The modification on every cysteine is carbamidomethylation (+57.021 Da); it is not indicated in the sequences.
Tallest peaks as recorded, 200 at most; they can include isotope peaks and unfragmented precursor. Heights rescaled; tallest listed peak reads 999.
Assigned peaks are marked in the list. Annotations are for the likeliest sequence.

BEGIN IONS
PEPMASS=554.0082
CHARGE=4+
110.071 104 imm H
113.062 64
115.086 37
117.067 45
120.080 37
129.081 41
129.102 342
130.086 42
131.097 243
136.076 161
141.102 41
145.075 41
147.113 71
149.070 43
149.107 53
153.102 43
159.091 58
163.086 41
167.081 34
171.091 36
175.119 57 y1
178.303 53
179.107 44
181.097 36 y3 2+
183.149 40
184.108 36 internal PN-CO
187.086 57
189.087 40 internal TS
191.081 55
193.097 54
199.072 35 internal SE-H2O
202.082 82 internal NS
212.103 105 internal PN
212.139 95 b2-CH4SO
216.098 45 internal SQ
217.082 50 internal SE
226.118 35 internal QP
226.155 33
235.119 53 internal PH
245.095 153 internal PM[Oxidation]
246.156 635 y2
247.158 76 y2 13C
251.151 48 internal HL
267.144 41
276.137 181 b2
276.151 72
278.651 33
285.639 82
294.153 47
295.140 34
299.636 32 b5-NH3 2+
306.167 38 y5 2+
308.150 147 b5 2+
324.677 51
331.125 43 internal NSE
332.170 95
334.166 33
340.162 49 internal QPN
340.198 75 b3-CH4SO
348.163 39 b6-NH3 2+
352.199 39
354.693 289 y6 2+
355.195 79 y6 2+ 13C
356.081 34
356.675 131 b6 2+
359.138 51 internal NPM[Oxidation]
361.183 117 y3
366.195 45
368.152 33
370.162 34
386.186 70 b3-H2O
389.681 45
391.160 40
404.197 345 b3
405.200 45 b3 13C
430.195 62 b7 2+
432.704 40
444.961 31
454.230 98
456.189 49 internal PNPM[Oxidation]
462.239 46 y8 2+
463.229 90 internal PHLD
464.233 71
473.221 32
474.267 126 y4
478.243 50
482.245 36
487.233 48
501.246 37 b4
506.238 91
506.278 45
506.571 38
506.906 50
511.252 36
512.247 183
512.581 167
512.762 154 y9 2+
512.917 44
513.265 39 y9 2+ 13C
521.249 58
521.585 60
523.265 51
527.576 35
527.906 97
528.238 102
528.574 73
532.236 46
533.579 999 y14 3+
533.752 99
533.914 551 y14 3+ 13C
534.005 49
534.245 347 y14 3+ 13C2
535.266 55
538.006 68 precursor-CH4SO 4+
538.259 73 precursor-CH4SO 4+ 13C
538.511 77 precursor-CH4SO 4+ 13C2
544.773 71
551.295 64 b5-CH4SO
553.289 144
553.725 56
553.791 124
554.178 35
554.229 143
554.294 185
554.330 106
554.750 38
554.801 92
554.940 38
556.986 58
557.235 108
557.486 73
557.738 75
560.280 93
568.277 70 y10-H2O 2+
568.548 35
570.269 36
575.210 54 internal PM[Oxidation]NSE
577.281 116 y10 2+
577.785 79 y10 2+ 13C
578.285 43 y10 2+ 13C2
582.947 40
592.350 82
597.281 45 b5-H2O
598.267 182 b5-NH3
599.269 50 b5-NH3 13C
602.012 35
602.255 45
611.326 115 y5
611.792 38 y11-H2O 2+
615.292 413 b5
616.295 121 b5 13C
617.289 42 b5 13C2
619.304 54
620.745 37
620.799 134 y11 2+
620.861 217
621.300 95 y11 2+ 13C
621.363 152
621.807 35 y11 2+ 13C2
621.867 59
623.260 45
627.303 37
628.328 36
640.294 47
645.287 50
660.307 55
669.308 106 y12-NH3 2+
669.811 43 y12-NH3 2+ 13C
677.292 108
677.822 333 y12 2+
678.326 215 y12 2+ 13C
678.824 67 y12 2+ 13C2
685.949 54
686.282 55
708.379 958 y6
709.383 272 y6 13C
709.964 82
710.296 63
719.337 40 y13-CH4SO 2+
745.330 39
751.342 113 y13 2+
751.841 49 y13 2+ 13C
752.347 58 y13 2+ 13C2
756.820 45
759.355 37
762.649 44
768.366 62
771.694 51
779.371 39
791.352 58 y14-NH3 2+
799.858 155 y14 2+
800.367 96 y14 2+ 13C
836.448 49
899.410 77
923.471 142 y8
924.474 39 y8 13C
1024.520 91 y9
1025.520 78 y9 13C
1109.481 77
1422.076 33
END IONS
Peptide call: M[Oxidation]KQPNPM[Oxidation]NSETSQPHLDAR
Conf.: firm, 99%
Modifications: oxidation on M1 and oxidation on M7
Molecular formula: C89H145N29O33S2
Monoisotopic mass: 2212.0001 Da
Mass error: +1.6 ppm
Intensity explained: 58%
Bonds covered: 16 of 18

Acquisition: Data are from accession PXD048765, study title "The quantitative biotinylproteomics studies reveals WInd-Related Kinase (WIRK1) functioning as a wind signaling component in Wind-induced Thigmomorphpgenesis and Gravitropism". Sample species: Arabidopsis thaliana. The sample: material: aerial parts; treatment: wind 4 m/s for 5 min; genotype: MKK2-TurboID transgenic. Instrument for these spectra: Orbitrap Fusion Lumos.